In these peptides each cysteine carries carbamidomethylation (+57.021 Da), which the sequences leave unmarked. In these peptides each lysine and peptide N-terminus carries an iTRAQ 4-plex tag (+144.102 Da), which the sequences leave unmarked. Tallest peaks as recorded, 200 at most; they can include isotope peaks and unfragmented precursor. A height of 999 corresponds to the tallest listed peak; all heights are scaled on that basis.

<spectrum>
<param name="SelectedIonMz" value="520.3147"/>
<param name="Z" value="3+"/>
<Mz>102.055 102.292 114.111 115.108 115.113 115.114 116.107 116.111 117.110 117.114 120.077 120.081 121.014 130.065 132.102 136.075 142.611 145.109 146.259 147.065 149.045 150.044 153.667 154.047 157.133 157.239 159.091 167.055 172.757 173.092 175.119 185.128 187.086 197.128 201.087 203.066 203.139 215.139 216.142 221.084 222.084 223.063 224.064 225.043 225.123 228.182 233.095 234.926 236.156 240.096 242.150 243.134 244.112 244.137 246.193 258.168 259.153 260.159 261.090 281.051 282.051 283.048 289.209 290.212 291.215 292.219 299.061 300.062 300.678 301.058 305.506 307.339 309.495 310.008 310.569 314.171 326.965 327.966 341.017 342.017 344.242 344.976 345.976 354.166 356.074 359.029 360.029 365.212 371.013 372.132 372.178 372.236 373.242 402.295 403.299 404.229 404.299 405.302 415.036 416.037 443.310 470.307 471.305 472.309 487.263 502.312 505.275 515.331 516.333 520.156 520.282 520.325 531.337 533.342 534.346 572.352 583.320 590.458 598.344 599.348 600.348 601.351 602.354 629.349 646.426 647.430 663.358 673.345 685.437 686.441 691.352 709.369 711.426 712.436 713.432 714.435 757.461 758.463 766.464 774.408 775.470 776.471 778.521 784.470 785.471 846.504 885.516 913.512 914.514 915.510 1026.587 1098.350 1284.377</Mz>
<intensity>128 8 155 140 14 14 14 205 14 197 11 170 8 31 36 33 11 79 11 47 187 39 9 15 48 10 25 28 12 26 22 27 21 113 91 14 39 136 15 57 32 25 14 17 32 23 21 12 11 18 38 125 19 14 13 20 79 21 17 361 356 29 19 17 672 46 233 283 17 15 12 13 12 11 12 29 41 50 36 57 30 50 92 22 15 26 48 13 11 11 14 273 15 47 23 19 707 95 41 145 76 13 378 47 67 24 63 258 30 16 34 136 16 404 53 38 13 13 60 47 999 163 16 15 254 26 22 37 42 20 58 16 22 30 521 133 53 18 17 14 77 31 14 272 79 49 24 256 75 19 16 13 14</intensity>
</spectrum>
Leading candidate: NLVELAELELK
Assignment confidence: very high, 99%
Mods: only the fixed ones
Molecular formula: C65[13C]6H123N15[15N]2O21
Error: +0.1 ppm
Share of listed intensity explained: 66%
Bond coverage: 10 of 10
From protein: Sorting nexin-6 (Snx6, Q6P8X1)
Residues: 376-386
Protein's organism: Mus musculus
Order taken from the database: none
Peaks accounted for: 291.215 -> y1 | 404.299 -> y2 | 533.342 -> y3 | 646.426 -> y4 | 775.470 -> y5 | 846.504 -> y6 | 259.153 -> b1 | 372.236 -> b2 | 471.305 -> b3 | 600.348 -> b4 | 713.432 -> b5 | 784.470 -> b6 | 913.512 -> b7 | 1026.587 -> b8 | 515.331 -> y3-H2O | 258.168 -> y3-H2O²⁺ | 757.461 -> y5-H2O | 583.320 -> b4-NH3 | 766.464 -> b6-H2O | 344.242 -> a2 | 443.310 -> a3 | 572.352 -> a4 | 685.437 -> a5 | 885.516 -> a7 | 157.133 -> int LA-CO | 173.092 -> int AE-CO | 185.128 -> int LA | 201.087 -> int AE | 215.139 -> int EL-CO | 225.123 -> int EL-H2O | 243.134 -> int EL | 314.171 -> int ELA | 354.166 -> int ELE-H2O | 372.178 -> int ELE | 102.055 -> immonium E | 145.109 -> intact tag | 114.111 -> tag reporter | 115.108 -> tag reporter | 115.113 -> tag reporter | 115.114 -> tag reporter | 116.107 -> tag reporter | 116.111 -> tag reporter | 117.110 -> tag reporter | 117.114 -> tag reporter | 216.142 -> int EL-CO+i | 244.137 -> int EL+i | 260.159 -> b1+i | 292.219 -> y1+i | 373.242 -> b2+i | 405.302 -> y2+i | 472.309 -> b3+i | 516.333 -> y3-H2O+i | 534.346 -> y3+i | 601.351 -> b4+i | 602.354 -> b4+2i | 647.430 -> y4+i | 686.441 -> a5+i | 714.435 -> b5+i | 758.463 -> y5-H2O+i | 776.471 -> y5+i | 785.471 -> b6+i | 914.514 -> b7+i | 915.510 -> b7+2i

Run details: The sample is from Mus musculus. Recorded for this sample: material: sperm; itraq mix: Cmtm4 knockout and wild type. The protease used was trypsin. Analysis was carried out on Q Exactive.